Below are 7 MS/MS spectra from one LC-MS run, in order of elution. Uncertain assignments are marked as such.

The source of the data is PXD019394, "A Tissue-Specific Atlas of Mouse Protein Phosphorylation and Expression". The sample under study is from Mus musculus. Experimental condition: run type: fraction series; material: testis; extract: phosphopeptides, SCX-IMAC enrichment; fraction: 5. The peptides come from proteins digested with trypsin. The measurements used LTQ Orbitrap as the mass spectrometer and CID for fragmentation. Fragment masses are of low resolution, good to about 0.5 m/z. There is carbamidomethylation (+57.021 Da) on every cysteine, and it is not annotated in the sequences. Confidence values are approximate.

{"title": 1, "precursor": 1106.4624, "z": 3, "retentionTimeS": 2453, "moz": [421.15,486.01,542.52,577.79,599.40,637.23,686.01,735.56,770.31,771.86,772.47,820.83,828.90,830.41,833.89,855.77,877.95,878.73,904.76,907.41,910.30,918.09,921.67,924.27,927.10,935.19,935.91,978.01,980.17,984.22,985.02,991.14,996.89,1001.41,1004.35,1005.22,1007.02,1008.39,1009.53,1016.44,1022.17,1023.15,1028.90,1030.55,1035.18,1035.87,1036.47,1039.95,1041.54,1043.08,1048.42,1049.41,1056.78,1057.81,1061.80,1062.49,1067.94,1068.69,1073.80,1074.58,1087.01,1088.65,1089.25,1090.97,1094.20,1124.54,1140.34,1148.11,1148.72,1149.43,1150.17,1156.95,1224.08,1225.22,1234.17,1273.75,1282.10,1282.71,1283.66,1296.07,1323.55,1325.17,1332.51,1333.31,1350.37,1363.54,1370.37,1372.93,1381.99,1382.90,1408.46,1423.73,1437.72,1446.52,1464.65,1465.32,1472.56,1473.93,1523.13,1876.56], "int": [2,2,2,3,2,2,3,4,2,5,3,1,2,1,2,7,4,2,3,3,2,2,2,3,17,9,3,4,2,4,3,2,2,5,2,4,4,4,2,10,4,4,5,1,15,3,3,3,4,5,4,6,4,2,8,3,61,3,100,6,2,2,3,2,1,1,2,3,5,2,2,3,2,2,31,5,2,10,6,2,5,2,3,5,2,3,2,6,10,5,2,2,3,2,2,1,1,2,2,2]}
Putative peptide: GDGGST[+79.9663]PTPGDSLQN[+0.9840]PDTASEALS[+79.9663]EPESQRR
ID confidence: doubtful, 25%
Alternatives: GDGGST[+79.9663]PTPGDSLQNPDTASEALS[+79.9663]EPESQRR at M+1 - doubtful, 15%; GDGGS[+79.9663]TPTPGDSLQNPDTASEALS[+79.9663]EPESQRR at M+1 - doubtful, 10%; GDGGS[+79.9663]TPTPGDSLQNPDTAS[+79.9663]EALSEPESQRR at M+1 - doubtful, 10%; anything else - tentative, 40%
Peak assignments for the first candidate:
| m/z | ion |
|---|---|
| 577.79 | y10-H3PO4 2+ |
| 686.01 | y12-H3PO4 2+ |
| 772.47 | y6 |
| 877.95 | y16-H3PO4 2+ |
| 907.41 | b10 |
| 924.27 | b11-H3PO4 |
| 927.10 | y16 2+ |
| 935.19 | y17-H3PO4 2+ |
| 1016.44 | y29-H3PO4 3+ |
| 1048.42 | y18 2+ |
| 1073.80 | parent-H3PO4 3+ |
| 1148.72 | y20 2+ |
| 1156.95 | y21-H3PO4 2+ |
| 1234.17 | y23-H3PO4 2+ or y22 2+ |
| 1282.71 | y23 2+ |
| 1332.51 | b14-H2O |
| 1350.37 | b14 |
| 1363.54 | y11-H2O |
| 1381.99 | y25 2+ |
| 1423.73 | y26-H3PO4 2+ |
| 1464.65 | b16-H3PO4 |

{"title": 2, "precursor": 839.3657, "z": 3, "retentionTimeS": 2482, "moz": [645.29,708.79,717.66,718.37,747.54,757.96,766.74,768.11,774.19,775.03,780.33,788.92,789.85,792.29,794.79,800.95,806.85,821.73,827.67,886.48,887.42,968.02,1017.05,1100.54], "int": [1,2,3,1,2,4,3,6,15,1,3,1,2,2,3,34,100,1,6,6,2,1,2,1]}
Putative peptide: SQTS[+79.9663]PKGS[+79.9663]LSRSSS[+79.9663]PVTELTAR
ID confidence: doubtful, 15%
Alternatives: S[+79.9663]QTS[+79.9663]PKGSLSRSSS[+79.9663]PVTELTAR - doubtful, 15%; SQTS[+79.9663]PKGSLS[+79.9663]RSSS[+79.9663]PVTELTAR - doubtful, 5%; anything else - leaning, 65%
Same sequence; the site is what is uncertain.
Peak assignments for the first candidate:
| m/z | ion |
|---|---|
| 766.74 | b7 |
| 768.11 | y20 3+ |
| 806.85 | parent-H3PO4 3+ |

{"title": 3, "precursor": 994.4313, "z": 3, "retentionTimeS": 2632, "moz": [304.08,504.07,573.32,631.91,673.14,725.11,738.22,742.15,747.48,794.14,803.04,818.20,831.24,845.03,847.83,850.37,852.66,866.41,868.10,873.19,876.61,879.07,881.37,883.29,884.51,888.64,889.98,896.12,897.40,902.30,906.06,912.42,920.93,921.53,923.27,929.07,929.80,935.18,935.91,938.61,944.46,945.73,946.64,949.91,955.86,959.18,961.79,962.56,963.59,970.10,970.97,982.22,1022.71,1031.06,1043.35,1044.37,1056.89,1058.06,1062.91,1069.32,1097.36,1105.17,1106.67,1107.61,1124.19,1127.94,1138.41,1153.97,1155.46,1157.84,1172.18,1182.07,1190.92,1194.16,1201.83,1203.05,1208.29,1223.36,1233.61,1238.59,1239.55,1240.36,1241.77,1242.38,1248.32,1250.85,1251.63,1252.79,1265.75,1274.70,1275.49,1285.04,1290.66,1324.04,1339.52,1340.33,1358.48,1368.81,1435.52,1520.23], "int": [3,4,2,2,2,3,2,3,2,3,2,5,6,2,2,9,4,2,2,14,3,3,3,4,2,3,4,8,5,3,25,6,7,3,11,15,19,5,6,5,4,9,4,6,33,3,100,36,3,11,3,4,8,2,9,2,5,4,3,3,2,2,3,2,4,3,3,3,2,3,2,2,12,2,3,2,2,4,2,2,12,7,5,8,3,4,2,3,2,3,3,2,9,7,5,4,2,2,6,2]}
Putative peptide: APS[+79.9663]PAPAVS[+79.9663]PKREVLYDS[+79.9663]EGLSADER
ID confidence: fairly confident, 90%
Mods: phosphorylation on S3, phosphorylation on S9 and phosphorylation on S18
Monoisotopic mass: 2980.2658 Da
From protein: Splicing factor, arginine/serine-rich 19 (Scaf1, Q5U4C3)
Taxon: Mus musculus
Order not fixed by the main ion series: A1-A5, P6-S9, P10-Y16, S18-E19, G20-D24, E25-R26
Peak assignments:
| m/z | ion |
|---|---|
| 304.08 | y2 |
| 504.07 | b5 |
| 747.48 | y7 |
| 850.37 | y23-H3PO4 3+ or y22 3+ |
| 906.06 | y24-H3PO4 3+ |
| 912.42 | b16 2+ |
| 920.93 | b17-H3PO4 2+ |
| 961.79 | parent-H3PO4 3+ |
| 970.10 | b17 2+ |
| 1022.71 | y17 2+ |
| 1043.35 | y9 |
| 1044.37 | y9 M+1 |
| 1153.97 | b21-H3PO4 2+ |
| 1190.92 | y20 2+ or y21-H3PO4 2+ |
| 1239.55 | y21 2+ |
| 1290.66 | b24-H3PO4 2+ |
| 1339.52 | b24 2+ |

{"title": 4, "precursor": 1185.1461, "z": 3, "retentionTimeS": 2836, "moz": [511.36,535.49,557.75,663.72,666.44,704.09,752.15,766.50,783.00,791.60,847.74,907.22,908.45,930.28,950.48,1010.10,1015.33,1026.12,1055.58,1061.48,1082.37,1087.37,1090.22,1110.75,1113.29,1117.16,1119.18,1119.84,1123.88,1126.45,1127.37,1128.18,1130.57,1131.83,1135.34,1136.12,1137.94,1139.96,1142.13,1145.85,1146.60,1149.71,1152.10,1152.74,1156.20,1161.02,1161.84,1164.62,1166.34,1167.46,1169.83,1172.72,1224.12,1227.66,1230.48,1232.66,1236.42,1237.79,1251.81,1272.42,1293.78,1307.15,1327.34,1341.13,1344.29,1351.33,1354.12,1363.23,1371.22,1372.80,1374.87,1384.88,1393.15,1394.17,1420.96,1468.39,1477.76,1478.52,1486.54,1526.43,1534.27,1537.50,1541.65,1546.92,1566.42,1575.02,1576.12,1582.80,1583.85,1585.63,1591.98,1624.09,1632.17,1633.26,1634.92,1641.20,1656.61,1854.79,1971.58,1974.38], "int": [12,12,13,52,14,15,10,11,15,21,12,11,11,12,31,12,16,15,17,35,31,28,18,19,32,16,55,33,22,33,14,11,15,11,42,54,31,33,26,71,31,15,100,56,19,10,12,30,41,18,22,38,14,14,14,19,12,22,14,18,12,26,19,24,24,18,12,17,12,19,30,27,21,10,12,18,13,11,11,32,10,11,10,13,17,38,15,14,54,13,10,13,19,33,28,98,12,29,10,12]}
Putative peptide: NGILAIEGTGS[+79.9663]DVDDDMSGDEKQDNES[+79.9663]NVDPR at M+1
ID confidence: doubtful, 30%
Alternatives: NGILAIEGT[+79.9663]GSDVDDDMSGDEKQDNES[+79.9663]NVDPR at M+1 - doubtful, 20%; NGILAIEGTGS[+79.9663]DVDDDMS[+79.9663]GDEKQDNESNVDPR at M+1 - doubtful, 10%; NGILAIEGT[+79.9663]GSDVDDDMS[+79.9663]GDEKQDNESNVDPR at M+1 - doubtful, 5%; anything else - doubtful, 35%
Same sequence; the site is what is uncertain.
Peak assignments for the first candidate:
| m/z | ion |
|---|---|
| 908.45 | b10-H2O |
| 1090.22 | y29 3+ |
| 1123.88 | y19 2+ or y20-H3PO4 2+ |
| 1152.10 | parent-H3PO4 3+ |
| 1172.72 | y20 2+ |
| 1230.48 | y21 2+ |
| 1236.42 | y10-NH3 |
| 1272.42 | b24 2+ |
| 1293.78 | y23-H3PO4 2+ |
| 1372.80 | y25-H3PO4 2+ |
| 1393.15 | y24 2+ |
| 1537.50 | b15 |
| 1583.85 | b29 2+ |
| 1585.63 | y29-H3PO4 2+ |
| 1632.17 | b30-H2O 2+ |
| 1634.92 | y29 2+ |
| 1641.20 | b30 2+ |

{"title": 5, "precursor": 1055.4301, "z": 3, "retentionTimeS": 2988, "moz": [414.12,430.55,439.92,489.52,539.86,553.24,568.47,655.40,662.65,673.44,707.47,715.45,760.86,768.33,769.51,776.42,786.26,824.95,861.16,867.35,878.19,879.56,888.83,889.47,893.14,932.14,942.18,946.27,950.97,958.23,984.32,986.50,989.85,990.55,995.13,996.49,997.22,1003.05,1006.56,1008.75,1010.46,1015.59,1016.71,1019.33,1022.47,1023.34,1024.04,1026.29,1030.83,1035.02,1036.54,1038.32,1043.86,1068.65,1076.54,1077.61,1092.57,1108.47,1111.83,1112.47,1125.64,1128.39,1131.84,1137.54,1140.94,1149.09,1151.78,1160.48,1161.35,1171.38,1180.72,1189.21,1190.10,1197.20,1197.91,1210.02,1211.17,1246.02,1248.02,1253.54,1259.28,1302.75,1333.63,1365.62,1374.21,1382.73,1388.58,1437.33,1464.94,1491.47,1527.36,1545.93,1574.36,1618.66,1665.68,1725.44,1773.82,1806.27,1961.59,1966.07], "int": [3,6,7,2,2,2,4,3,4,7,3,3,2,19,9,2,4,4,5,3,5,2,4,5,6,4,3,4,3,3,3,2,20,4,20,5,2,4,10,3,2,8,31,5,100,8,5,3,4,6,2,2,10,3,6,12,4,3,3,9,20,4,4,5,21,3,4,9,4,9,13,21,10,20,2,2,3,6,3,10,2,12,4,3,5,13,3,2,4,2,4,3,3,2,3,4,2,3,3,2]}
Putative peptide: ATGGLCLLGAYADS[+79.9663]DDDES[+79.9663]DVSEKTAQSK at M+1
ID confidence: leaning, 80%
Alternatives: ATGGLCLLGAYADS[+79.9663]DDDESDVS[+79.9663]EKTAQSK at M+1 - doubtful, 10%; ATGGLCLLGAYADS[+79.9663]DDDESDVSEKTAQS[+79.9663]K at M+1 - doubtful, 5%
Same sequence; the site is what is uncertain.
From protein: Formin-binding protein 4 (Fnbp4, Q6ZQ03)
Taxon: Mus musculus
Peak assignments for the first candidate:
| m/z | ion |
|---|---|
| 655.40 | b7-H2O |
| 673.44 | b7 |
| 768.33 | b8-H2O |
| 769.51 | b8-H2O M+1 |
| 867.35 | y15 2+ |
| 950.97 | y16 2+ |
| 995.13 | y18-H3PO4 2+ |
| 1022.47 | parent-H3PO4 3+ |
| 1036.54 | b19 2+ |
| 1043.86 | y18 2+ |
| 1076.54 | y19-H3PO4 2+ |
| 1077.61 | b11 |
| 1092.57 | y10 |
| 1125.64 | y19 2+ |
| 1140.94 | y21-H3PO4 2+ |
| 1180.72 | y21-H2O 2+ |
| 1189.21 | y21 2+ |
| 1197.20 | y22-H3PO4 2+ |
| 1246.02 | y22 2+ |
| 1253.54 | y23-H3PO4 2+ |
| 1302.75 | y23 2+ |
| 1333.63 | y24-H3PO4 2+ |
| 1382.73 | y24 2+ |
| 1388.58 | y12 |
| 1618.66 | y14 |

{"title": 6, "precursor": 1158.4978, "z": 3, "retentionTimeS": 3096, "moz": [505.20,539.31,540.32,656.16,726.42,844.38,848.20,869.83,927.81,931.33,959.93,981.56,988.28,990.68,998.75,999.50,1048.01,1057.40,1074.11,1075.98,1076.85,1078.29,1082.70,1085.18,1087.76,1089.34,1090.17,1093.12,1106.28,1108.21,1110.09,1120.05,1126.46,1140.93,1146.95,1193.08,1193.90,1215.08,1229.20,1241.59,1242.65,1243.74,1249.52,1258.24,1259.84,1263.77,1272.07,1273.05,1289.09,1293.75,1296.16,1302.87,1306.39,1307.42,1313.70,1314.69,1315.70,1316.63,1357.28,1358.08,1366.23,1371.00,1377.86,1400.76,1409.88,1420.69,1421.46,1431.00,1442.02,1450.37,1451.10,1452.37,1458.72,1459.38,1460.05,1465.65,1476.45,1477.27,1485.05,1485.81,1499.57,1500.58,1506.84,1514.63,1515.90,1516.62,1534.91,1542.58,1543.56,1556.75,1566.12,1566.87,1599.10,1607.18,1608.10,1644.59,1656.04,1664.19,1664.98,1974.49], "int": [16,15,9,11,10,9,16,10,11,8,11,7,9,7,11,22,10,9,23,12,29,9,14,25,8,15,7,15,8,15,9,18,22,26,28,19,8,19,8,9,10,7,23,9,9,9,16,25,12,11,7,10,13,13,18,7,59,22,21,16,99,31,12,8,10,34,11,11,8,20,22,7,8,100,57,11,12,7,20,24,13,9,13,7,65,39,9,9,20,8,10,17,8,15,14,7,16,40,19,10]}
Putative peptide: DNLTLWTSDMQGDGEEQNKEALQDVEDENQ and a sodium ion in place of a proton (+21.982 Da), position not fixed by the fragments
ID confidence: fairly confident, 90%
From protein: 14-3-3 protein epsilon (Ywhae, P62259)
Taxon: Mus musculus
Peak assignments:
| m/z | ion |
|---|---|
| 505.20 | y4 |
| 539.31 | b5-H2O |
| 726.42 | b6-NH3 |
| 844.38 | b7 |
| 848.20 | y7 |
| 931.33 | b8 |
| 988.28 | y17 2+ |
| 1085.18 | y19 2+ |
| 1089.34 | y9 |
| 1090.17 | y9 M+1 |
| 1093.12 | b19 2+ |
| 1193.08 | b21 2+ |
| 1249.52 | b22 2+ |
| 1272.07 | y22 2+ |
| 1313.70 | b23 2+ |
| 1315.70 | y23 2+ |
| 1366.23 | y24 2+ |
| 1371.00 | b24 2+ |
| 1420.69 | b25 2+ |
| 1459.38 | y25 2+ |
| 1485.05 | b26 2+ |
| 1499.57 | b13 |
| 1500.58 | b13 M+1 |
| 1514.63 | y13-NH3 |
| 1515.90 | y26 2+ |
| 1542.58 | b27 2+ |
| 1556.75 | b14 |
| 1566.12 | y27 2+ |
| 1607.18 | b28 2+ |
| 1664.19 | b29 2+ |

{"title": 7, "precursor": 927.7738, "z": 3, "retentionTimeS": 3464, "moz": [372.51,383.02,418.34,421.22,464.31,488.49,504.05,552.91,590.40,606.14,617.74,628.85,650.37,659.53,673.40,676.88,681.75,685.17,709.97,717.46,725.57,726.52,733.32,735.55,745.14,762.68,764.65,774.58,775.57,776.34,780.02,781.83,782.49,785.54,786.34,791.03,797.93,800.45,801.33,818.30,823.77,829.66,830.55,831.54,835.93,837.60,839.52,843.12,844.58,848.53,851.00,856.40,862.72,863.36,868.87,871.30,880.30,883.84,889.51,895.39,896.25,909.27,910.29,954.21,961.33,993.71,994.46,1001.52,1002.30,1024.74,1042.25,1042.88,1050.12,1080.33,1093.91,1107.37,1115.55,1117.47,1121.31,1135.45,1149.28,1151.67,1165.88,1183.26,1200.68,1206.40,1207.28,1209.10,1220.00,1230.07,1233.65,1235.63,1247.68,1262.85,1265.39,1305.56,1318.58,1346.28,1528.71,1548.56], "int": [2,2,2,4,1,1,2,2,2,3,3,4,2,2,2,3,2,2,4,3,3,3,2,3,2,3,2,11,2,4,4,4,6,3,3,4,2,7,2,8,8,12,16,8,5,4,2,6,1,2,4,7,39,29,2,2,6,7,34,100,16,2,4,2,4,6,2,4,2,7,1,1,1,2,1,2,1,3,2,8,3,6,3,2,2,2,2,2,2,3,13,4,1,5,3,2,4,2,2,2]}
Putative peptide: S[+79.9663]QSS[+79.9663]SQFRS[+79.9663]QGKPIELTPLPLLK
ID confidence: doubtful, 25%
Alternatives: S[+79.9663]QSSS[+79.9663]QFRS[+79.9663]QGKPIELTPLPLLK - doubtful, 20%; S[+79.9663]QS[+79.9663]SSQFRS[+79.9663]QGKPIELTPLPLLK - doubtful, 15%; SQS[+79.9663]S[+79.9663]SQFRS[+79.9663]QGKPIELTPLPLLK - doubtful, 5%; anything else - doubtful, 35%
Same sequence; the site is what is uncertain.
Peak assignments for the first candidate:
| m/z | ion |
|---|---|
| 383.02 | b3 |
| 823.77 | b13 2+ or y21-H2O 3+ |
| 829.66 | y21 3+ |
| 830.55 | b14-H3PO4 2+ |
| 895.39 | parent-H3PO4 3+ |
| 1233.65 | y11 |
| 1265.39 | b10-H3PO4 |
| 1548.56 | b12 |